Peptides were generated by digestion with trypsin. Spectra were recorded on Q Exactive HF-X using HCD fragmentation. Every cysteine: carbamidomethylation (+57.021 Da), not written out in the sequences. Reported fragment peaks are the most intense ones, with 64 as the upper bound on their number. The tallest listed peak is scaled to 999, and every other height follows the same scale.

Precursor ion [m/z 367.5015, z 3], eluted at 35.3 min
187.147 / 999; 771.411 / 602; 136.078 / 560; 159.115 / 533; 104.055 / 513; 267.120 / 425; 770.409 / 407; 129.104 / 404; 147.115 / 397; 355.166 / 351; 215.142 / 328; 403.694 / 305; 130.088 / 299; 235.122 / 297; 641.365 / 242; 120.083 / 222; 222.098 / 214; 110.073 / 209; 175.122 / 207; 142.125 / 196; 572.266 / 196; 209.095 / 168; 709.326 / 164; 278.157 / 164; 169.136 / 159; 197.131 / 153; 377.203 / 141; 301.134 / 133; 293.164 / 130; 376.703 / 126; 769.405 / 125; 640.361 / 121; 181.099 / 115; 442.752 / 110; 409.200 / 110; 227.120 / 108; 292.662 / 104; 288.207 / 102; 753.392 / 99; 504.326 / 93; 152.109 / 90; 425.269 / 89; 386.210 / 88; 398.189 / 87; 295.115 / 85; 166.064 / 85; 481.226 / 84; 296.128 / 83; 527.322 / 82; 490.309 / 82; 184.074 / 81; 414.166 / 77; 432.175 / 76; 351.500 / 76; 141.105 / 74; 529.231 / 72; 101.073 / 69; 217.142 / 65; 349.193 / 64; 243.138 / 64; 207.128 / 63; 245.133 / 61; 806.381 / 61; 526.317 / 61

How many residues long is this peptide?
It has 8 residues.

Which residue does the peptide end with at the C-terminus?
Lysine (K).

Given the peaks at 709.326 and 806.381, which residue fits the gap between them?
The observed gap, 97.055, agrees with the residue mass of proline (P), 97.053.

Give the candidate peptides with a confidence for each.
MYPHYMMK
Assignment confidence: confident, 99%

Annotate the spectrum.
imm. M (104.055); imm. H (110.073); y1-H2O (129.104); y1-NH3 (130.088); imm. Y (136.078); y1 (147.115); a2 (267.120); y2 (278.157); b2 (295.115); y5^2 (355.166); YPH internal (398.189); y6^2 (403.694); y3 (409.200); HYM internal (432.175); b4 (529.231); y4 (572.266); y5 (709.326); y6 (806.381)

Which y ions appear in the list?
y1, y2, y3, y4, y5 and y6.

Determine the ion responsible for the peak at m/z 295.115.
That peak, m/z 295.115, is b2: the first 2 residues (MY), charge 1+.

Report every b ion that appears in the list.
b2 and b4.

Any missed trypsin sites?
None were missed.